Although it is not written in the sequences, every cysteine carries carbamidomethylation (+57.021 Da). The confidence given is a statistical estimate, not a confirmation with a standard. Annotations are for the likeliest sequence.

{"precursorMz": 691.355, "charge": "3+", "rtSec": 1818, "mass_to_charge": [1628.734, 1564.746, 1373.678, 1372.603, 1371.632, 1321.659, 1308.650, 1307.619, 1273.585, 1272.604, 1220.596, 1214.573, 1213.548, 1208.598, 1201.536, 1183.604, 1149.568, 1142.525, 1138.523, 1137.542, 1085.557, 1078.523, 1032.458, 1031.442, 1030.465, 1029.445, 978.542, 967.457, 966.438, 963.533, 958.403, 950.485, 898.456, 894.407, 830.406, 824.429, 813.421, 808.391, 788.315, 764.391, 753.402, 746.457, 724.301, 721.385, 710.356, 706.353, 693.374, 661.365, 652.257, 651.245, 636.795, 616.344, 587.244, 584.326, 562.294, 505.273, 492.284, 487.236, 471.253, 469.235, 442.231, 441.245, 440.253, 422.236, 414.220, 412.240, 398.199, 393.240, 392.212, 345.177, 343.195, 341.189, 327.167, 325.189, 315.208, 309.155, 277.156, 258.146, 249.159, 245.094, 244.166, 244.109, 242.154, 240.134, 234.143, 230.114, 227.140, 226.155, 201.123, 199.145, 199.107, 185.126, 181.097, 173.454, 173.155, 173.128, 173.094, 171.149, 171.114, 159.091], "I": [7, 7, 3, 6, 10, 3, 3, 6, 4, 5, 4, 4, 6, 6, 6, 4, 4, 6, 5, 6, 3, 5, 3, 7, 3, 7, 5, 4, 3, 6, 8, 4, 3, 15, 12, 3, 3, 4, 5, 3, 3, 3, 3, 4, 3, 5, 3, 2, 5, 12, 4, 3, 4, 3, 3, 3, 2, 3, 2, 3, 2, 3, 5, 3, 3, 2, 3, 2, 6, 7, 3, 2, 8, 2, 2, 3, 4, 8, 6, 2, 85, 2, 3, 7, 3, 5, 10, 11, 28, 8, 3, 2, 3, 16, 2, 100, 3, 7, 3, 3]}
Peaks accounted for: 244.17 y2 +PK | 894.41 y7 | 1272.60 y11 | 636.80 y11^2+ | 764.39 y14^2+ +AAL | 201.12 b2 +TV | 258.15 b3 +G | 345.18 b4 +S | 226.16 y2-H2O | 227.14 y2-NH3 | 830.41 y7-CH4SO | 967.46 y8-CH4SO | 1208.60 y11-CH4SO | 240.13 b3-H2O | 327.17 b4-H2O | 440.25 b5-H2O | 173.13 a2 | 171.11 internal GL | 230.11 internal SAA | 245.09 internal PM[Oxidation] | 343.20 internal LSAA | 651.25 internal PM[Oxidation]QYD
First choice: TVGSLSAALAGLHPM[Oxidation]QYDPK
Reliability: 0.90
Modifications: oxidation on M15 | Calculated mass: 2071.0408 Da | Protein: Hep/Hag repeat protein (HMPREF0397_0351, D5RAW6) | Protein's organism: Fusobacterium nucleatum | Measured neutral mass: 2071.043 Da | Residues whose order the peaks leave open: T1-V2, L5-S6, A7-L9, A10-H13, P14-D18, P19-K20

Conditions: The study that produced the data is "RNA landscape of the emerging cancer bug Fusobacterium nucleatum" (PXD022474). organism=Fusobacterium nucleatum subsp. nucleatum ATCC 23726. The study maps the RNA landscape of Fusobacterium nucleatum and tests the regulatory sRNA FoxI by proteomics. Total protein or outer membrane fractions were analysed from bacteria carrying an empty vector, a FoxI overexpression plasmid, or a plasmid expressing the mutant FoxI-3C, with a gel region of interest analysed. The protease used was trypsin. MS2 spectra: HCD, acquired on Orbitrap Fusion.